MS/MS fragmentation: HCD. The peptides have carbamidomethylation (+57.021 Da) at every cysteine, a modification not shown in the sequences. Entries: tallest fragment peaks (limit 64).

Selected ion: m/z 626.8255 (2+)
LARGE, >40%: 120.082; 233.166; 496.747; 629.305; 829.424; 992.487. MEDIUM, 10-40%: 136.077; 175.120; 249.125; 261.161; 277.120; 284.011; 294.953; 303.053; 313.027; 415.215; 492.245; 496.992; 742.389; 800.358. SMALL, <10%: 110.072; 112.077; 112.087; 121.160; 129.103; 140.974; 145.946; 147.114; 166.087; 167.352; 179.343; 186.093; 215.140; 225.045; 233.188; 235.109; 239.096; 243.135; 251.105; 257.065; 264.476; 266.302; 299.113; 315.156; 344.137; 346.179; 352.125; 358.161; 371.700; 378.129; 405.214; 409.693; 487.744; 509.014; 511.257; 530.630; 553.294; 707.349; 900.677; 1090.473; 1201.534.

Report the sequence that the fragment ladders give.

A neutral mass of 1251.636 Da follows from the precursor at m/z 626.8255 with charge 2+.

y ladder, starting at 19.018 for water plus a proton, read from the C-terminus:
y1 175.120: +156.102 = R
y3 405.214: +230.094 = a gap, perhaps E + T, or M + V
y4 492.245: +87.031 = S
y5 629.305: +137.060 = H
y6 742.389: +113.084 = L/I
y7 829.424: +87.035 = S
y8 992.487: +163.063 = Y
The last y ion falls 260.16 short of MH+, which corresponds to a gap, perhaps F + L/I

With a proton (1.007) as the starting point, the b ladder from the N-terminus reads:
b2 261.161: +260.154 = a gap, perhaps F + L/I
b4 511.257: +250.096 = a gap, perhaps S + Y

That gives [260.154 Da]YSLHS[230.094 Da]R; these steps do not settle the rest. L is written for L/I.

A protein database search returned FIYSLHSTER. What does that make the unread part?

260.154: FI, 260.152 by calculation
230.094: TE, 230.090 by calculation
Its calculated mass is 1251.625 Da, and the precursor gives 1251.636.

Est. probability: 99%
Assigned peaks: y1 = 175.120, y3 = 405.214, y4 = 492.245, y5 = 629.305, y5(2+) = 315.156, y6 = 742.389, y6(2+) = 371.700, y7 = 829.424, y7(2+) = 415.215, y8 = 992.487, y8(2+) = 496.747, y9(2+) = 553.294, b2 = 261.161, b4 = 511.257, y8-H2O(2+) = 487.744, a2 = 233.166, YS internal = 251.105, immonium H = 110.072, immonium R-NH3 = 112.087, immonium F = 120.082, immonium Y = 136.077